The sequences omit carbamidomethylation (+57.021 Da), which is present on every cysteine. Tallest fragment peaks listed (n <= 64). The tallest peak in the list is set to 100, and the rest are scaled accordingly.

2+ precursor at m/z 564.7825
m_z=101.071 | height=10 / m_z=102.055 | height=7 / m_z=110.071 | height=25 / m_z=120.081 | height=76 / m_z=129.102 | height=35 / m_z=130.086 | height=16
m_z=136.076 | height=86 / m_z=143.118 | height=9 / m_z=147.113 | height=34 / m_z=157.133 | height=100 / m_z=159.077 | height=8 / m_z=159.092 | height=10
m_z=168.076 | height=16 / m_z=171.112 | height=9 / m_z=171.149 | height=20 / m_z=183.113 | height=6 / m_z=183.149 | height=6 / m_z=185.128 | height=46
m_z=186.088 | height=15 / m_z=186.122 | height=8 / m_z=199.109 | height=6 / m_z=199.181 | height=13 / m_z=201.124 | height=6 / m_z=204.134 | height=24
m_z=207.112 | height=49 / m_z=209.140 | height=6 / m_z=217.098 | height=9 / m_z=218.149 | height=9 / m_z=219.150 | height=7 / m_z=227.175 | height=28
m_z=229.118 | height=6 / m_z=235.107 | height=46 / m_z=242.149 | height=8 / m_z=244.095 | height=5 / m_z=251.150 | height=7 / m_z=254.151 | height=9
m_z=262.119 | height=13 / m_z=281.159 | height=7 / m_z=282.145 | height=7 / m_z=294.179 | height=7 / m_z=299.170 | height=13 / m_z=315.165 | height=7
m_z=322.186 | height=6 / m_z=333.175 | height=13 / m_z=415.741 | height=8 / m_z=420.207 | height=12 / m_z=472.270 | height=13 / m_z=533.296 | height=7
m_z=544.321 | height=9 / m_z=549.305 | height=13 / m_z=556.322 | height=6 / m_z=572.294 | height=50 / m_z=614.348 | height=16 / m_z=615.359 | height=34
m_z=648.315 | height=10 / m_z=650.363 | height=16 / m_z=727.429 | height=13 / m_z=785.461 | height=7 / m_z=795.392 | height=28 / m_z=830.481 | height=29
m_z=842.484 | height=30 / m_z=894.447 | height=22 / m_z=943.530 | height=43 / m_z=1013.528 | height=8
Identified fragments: [(147.113, "y1"), (204.134, "y2"), (333.175, "y3"), (420.207, "y4"), (533.296, "y5"), (648.315, "y6"), (795.392, "y7"), (894.447, "y8"), (235.107, "b2"), (129.102, "y1-H2O"), (130.086, "y1-NH3"), (186.122, "y2-H2O"), (315.165, "y3-H2O"), (217.098, "b2-H2O"), (207.112, "a2"), (102.055, "immonium E"), (120.081, "immonium F"), (136.076, "immonium Y")]
Hits:
1) YAVFDLSEGK	very high, 99%
Mass error: +0.5 ppm
Matched intensity: 40%
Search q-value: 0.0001
Source protein: Myomesin-2 isoform X1 (myom2b, A0AC58H3X5)
Location: 527-536
Precursor neutral mass: 1127.550 Da
Order taken from the database: Y1-A2

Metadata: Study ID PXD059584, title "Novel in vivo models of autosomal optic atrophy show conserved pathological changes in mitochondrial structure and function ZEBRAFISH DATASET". Organism(s): Danio rerio. The sample: material: larval heads. Protease for the digest: trypsin. Spectrometer: Q Exactive. Multiply charged fragments may be listed at their singly charged m/z, since the data were charge-deconvoluted.